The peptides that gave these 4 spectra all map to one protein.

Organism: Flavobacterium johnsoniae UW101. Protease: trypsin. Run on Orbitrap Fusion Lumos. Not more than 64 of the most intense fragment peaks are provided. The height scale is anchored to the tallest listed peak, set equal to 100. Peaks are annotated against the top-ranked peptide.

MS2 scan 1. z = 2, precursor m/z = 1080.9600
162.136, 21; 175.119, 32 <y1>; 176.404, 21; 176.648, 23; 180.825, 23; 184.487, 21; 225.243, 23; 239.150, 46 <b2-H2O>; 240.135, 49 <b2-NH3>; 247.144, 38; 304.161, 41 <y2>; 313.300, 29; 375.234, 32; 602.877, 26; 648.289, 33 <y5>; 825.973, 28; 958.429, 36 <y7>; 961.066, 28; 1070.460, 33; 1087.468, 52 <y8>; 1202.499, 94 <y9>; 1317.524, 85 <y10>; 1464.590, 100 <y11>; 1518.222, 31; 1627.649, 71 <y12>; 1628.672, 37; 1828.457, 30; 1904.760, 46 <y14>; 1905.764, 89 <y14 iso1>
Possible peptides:
1. KQYNYFDDEFYQSEER | very strong, 99%

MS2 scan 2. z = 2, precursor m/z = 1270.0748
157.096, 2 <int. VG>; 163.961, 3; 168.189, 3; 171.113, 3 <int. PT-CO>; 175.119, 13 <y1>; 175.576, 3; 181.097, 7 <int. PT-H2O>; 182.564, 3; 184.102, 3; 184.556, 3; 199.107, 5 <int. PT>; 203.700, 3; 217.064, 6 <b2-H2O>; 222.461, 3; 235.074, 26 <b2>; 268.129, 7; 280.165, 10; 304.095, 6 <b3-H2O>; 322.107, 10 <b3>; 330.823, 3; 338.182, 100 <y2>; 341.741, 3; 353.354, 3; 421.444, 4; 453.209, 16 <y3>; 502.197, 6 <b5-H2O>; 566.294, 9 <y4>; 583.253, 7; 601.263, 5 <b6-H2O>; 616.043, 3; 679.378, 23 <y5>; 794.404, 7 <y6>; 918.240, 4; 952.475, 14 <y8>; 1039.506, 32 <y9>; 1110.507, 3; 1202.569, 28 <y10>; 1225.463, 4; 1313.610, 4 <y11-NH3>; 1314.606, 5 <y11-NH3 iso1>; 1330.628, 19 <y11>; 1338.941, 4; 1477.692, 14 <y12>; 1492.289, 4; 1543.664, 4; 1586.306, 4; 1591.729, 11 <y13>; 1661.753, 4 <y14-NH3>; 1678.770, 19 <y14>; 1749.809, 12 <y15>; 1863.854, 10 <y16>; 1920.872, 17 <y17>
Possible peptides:
1. M[Oxidation]SSPTVGNASNFQYSGTDIIDYR | very strong, 99%

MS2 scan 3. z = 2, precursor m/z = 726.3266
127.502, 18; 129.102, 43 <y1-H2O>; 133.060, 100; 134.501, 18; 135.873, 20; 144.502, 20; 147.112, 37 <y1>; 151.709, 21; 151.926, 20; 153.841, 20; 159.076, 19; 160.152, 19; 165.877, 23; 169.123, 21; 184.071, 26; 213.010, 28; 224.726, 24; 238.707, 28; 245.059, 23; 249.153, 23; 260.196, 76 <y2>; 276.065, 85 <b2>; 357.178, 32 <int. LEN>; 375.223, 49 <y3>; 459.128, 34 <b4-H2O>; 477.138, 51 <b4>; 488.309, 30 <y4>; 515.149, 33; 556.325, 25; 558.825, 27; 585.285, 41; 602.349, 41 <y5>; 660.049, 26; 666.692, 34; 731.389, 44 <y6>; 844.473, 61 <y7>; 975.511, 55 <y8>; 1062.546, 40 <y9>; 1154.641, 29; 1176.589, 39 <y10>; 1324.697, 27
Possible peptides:
1. DC[Carbamidomethyl]NSMLENIDIK | very strong, 99%

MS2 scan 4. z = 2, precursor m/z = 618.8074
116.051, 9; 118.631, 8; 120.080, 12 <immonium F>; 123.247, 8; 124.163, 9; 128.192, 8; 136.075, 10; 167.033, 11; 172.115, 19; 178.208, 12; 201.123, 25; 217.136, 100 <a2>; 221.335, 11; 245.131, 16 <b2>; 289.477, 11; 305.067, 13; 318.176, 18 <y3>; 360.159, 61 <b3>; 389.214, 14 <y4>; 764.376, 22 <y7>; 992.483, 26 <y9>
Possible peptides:
1. MIDLFPMANGK | very strong, 99%

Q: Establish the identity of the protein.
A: RagB/SusD domain protein (Fjoh_4094, A5FCG9).

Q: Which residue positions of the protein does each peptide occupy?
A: KQYNYFDDEFYQSEER (30-45), DCNSMLENIDIK (130-141), MIDLFPMANGK (347-357), MSSPTVGNASNFQYSGTDIIDYR (434-456).

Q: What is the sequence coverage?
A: Coverage = 62/666 residues = 9%.